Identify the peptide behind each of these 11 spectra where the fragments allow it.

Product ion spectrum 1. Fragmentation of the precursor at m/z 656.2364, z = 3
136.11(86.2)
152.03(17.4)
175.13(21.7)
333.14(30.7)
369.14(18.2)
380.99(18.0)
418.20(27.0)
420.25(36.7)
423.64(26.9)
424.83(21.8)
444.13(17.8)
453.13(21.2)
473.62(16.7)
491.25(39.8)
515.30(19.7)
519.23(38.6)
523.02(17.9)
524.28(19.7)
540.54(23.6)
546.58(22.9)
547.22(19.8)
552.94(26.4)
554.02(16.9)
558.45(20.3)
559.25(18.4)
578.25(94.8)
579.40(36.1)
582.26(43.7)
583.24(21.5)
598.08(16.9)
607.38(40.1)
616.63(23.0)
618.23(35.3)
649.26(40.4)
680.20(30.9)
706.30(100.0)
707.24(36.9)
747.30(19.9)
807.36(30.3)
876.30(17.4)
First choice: S[Phospho]RTGS[Phospho]ESS[Phospho]QTGASATSGR
Match confidence: doubtful, 15%
Other possibilities: S[Phospho]RTGS[Phospho]ES[Phospho]SQTGASATSGR, doubtful, 15%; S[Phospho]RTGSES[Phospho]S[Phospho]QTGASATSGR, doubtful, 10%; S[Phospho]RT[Phospho]GSESS[Phospho]QTGASATSGR, doubtful, 10%
Neutral mass: 1965.687 Da
Fragment ions, taking the likeliest candidate:
mz,ion
175.13,y1
420.25,y4
491.25,y5
578.25,y6
579.40,y6 13C
582.26,b10-98^2+
649.26,y7
680.20,b6-98
706.30,y8
707.24,y8 13C
807.36,y9

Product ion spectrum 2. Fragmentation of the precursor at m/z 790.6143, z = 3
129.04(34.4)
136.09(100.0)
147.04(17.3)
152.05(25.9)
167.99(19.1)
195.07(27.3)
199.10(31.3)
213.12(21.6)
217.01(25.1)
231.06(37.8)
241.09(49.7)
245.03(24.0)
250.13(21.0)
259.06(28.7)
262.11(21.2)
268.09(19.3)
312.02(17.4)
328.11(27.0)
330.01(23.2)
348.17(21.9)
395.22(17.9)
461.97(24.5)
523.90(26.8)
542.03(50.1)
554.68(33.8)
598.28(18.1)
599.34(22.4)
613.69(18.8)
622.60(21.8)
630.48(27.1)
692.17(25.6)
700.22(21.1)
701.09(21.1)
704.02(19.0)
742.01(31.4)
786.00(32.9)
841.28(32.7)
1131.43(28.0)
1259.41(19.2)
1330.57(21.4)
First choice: none found
Neutral mass: 2368.821 Da

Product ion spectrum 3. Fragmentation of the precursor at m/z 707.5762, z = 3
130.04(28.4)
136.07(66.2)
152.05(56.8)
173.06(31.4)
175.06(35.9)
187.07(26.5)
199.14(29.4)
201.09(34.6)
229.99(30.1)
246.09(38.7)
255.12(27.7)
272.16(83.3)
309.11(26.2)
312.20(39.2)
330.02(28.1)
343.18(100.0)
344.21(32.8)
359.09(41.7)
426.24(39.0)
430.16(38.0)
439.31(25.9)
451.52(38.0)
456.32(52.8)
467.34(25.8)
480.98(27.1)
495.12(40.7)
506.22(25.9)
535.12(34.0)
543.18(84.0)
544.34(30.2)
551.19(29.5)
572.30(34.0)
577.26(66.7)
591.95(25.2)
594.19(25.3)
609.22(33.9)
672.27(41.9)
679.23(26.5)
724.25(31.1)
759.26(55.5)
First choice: MNEEIS[Phospho]S[Phospho]DS[Phospho]ESESLAPR
Match confidence: leaning, 75%
Other possibilities: MNEEIS[Phospho]SDS[Phospho]ES[Phospho]ESLAPR, doubtful, 10%; MNEEISS[Phospho]DS[Phospho]ES[Phospho]ESLAPR, doubtful, 5%; MNEEIS[Phospho]S[Phospho]DSES[Phospho]ESLAPR, doubtful, 5%
Neutral mass: 2119.707 Da
Fragment ions, taking the likeliest candidate:
mz,ion
175.06,y1
246.09,b2
255.12,y2-17
272.16,y2
309.11,b5^2+
343.18,y3
439.31,y4-17
456.32,y4
543.18,y5
544.34,y5 13C
672.27,y6
759.26,y7

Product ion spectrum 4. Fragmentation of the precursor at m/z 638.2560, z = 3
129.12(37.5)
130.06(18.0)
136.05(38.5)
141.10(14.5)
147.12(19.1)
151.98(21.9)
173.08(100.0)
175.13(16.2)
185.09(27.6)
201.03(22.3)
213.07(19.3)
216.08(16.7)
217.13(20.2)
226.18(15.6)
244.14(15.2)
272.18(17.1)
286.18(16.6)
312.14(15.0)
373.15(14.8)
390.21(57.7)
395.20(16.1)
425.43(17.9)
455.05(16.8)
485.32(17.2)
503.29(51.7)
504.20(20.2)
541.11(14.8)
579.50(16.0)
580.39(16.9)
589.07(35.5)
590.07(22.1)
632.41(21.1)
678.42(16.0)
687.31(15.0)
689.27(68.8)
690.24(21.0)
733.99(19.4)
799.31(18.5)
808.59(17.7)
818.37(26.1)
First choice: DPAGNTS[Phospho]ENEEGEISQR
Match confidence: tentative, 60%
Other possibilities: DPAGNT[Phospho]SENEEGEISQR, doubtful, 35%
Neutral mass: 1911.746 Da
Fragment ions, taking the likeliest candidate:
mz,ion
175.13,y1
185.09,a2
213.07,b2
286.18,y2-17
373.15,y3-17
390.21,y3
455.05,b5
485.32,y4-18
503.29,y4
504.20,y4 13C
689.27,y6
690.24,y6 13C
818.37,y7

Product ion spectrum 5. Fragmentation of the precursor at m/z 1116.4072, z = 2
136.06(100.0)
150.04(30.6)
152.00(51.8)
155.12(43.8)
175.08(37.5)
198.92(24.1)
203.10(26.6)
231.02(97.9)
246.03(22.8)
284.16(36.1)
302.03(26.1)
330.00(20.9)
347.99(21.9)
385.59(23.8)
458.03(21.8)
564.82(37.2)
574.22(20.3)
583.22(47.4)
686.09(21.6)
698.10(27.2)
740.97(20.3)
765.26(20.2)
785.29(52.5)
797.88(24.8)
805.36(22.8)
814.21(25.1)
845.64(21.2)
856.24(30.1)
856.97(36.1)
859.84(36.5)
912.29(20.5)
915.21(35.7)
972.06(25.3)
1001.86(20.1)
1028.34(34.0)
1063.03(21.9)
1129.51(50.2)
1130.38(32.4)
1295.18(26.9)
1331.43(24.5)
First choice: TEATES[Phospho]SDSDTGDASDSSYAR
Match confidence: doubtful, 35%
Other possibilities: TEATESS[Phospho]DSDTGDASDSSYAR, doubtful, 30%; TEAT[Phospho]ESSDSDTGDASDSSYAR, doubtful, 25%; TEATESSDS[Phospho]DTGDASDSSYAR, doubtful, 5%
Neutral mass: 2230.800 Da
Fragment ions, taking the likeliest candidate:
mz,ion
136.06,Imm-Y
175.08,y1
203.10,a2
231.02,b2
246.03,y2
302.03,b3
583.22,y5
698.10,y6
785.29,y7
856.24,y8
915.21,y17^2+
1001.86,y19^2+
1028.34,y10
1129.51,y11
1130.38,y11 13C
1331.43,y13

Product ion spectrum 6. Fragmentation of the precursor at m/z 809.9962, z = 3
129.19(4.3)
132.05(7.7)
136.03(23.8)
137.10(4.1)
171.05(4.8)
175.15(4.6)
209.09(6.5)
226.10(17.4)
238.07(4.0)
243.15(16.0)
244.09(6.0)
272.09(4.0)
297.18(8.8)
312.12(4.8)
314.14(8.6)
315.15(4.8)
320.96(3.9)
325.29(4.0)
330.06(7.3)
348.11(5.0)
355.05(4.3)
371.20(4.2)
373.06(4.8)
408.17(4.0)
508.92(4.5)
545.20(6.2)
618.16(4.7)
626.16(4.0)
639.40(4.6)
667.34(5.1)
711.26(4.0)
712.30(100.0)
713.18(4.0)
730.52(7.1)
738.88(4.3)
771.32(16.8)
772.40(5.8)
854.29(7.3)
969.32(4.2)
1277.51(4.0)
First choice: unknown
Neutral mass: 2426.967 Da

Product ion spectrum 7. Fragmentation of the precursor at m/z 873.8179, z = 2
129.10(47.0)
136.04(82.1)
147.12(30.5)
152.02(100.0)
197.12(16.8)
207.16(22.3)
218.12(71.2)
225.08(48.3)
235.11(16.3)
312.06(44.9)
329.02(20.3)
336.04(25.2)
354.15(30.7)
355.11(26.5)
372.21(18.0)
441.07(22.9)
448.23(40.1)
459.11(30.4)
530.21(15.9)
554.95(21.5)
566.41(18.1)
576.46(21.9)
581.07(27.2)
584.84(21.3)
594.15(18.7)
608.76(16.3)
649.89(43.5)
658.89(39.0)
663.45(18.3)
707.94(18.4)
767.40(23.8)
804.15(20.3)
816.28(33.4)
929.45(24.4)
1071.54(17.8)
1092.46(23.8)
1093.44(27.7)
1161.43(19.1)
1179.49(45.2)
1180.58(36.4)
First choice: FSHS[Phospho]YLS[Phospho]DSDTEAK
Match confidence: doubtful, 30%
Other possibilities: FSHSY[Phospho]LS[Phospho]DSDTEAK, doubtful, 30%; FSHSYLS[Phospho]DS[Phospho]DTEAK, doubtful, 20%; FSHS[Phospho]Y[Phospho]LSDSDTEAK, doubtful, 5%
Neutral mass: 1745.621 Da
Fragment ions, taking the likeliest candidate:
mz,ion
129.10,y1-18
136.04,Imm-Y
147.12,y1
207.16,a2
218.12,y2
235.11,b2
329.02,y3-18
354.15,b3-18
372.21,b3
441.07,b4-98
448.23,y4
707.94,y12-98^2+

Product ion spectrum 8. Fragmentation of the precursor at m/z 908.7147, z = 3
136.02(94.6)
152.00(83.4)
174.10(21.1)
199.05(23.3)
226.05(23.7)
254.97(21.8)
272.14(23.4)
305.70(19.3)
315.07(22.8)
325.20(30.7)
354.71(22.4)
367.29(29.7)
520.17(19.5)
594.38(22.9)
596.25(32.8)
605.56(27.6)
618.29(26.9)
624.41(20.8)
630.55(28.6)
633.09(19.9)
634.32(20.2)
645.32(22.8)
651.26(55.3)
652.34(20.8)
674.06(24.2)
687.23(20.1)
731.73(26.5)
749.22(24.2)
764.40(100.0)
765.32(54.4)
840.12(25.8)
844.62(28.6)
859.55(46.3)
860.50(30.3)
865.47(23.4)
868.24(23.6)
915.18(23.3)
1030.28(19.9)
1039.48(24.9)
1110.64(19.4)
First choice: no confident match
Neutral mass: 2723.122 Da

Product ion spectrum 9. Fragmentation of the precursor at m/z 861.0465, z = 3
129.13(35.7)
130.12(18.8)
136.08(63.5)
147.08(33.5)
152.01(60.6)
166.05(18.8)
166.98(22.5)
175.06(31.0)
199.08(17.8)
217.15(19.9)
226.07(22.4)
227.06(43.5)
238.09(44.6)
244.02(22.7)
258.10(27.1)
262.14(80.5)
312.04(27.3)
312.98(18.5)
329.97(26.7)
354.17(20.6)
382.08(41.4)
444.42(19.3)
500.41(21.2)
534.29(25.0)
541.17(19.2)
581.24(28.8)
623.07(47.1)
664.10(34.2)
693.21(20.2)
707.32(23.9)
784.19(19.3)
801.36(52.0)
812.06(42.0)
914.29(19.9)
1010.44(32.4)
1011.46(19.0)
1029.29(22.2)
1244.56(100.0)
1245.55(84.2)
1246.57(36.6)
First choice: unassigned
Neutral mass: 2580.118 Da

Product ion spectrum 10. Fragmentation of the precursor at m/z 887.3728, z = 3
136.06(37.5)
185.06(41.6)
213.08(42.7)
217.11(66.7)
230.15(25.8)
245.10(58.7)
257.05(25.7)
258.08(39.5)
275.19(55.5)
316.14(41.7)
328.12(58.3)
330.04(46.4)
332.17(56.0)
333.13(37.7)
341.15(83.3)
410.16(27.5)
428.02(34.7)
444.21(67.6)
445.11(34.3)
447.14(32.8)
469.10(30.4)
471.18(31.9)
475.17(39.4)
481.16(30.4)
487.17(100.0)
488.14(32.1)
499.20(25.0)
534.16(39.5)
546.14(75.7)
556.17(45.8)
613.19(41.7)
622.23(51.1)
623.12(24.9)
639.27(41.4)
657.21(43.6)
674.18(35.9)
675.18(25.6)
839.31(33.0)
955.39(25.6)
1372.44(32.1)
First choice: unidentified
Neutral mass: 2659.097 Da

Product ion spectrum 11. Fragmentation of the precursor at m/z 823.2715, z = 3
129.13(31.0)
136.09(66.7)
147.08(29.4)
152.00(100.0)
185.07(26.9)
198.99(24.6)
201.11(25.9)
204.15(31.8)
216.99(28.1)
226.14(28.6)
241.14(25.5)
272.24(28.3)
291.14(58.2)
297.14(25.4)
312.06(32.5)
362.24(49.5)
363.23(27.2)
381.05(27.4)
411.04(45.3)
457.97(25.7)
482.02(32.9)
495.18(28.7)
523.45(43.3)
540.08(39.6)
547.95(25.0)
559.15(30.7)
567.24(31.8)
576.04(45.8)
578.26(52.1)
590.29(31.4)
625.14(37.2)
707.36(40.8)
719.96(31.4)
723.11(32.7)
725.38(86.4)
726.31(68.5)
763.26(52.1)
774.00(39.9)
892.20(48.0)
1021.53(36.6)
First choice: no confident match
Neutral mass: 2466.793 Da

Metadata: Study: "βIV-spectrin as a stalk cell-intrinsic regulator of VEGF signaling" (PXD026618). Sample from Mus musculus. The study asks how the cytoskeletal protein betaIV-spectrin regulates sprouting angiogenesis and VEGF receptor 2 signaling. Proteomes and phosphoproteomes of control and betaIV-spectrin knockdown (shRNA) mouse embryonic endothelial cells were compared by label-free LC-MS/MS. Acquired on Orbitrap Fusion Lumos. Expect fragment mass errors of up to 0.5 m/z.